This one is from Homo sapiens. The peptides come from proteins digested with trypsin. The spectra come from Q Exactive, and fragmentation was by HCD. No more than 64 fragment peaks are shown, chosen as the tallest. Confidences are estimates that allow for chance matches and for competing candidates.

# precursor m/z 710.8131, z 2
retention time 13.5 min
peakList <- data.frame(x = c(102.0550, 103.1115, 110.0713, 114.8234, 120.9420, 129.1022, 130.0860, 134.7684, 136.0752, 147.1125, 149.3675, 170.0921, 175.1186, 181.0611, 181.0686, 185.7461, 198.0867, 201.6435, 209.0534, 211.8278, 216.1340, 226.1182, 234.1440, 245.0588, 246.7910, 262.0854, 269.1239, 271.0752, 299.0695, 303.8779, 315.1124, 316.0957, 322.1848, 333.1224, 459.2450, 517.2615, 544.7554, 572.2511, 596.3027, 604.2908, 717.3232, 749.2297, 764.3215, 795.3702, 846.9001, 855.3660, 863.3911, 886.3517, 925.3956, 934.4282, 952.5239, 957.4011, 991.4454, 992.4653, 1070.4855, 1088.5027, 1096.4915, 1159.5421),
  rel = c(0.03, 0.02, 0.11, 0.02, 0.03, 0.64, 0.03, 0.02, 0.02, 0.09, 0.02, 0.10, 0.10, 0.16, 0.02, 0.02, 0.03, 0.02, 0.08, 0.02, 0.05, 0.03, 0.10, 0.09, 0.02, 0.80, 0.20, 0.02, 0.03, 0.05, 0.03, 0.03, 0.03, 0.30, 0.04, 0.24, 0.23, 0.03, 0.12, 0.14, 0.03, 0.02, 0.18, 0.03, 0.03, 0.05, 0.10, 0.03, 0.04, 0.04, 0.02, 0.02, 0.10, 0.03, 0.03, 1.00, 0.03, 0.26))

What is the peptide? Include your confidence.
1) NM(ox)APGAVC(cam)SPGESK	very high, 99%

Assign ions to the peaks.
102.0550 immonium E, 129.1022 y1-H2O, 130.0860 y1-NH3, 147.1125 y1, 198.0867 b2-CH4SO, 216.1340 y2-H2O, 226.1182 int. APG, 234.1440 y2, 245.0588 b2-NH3, 262.0854 b2, 269.1239 b3-CH4SO, 315.1124 b3-H2O, 316.0957 b3-NH3, 333.1224 b3, 517.2615 y5, 544.7554 y11++, 572.2511 int. PGAVC(cam)S, 604.2908 y6, 764.3215 y7, 863.3911 y8, 886.3517 b9-H2O, 934.4282 y9, 991.4454 y10, 1070.4855 y11-H2O, 1088.5027 y11, 1159.5421 y12

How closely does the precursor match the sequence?
The m/z calculates to 710.8134, so the error is -0.4 ppm.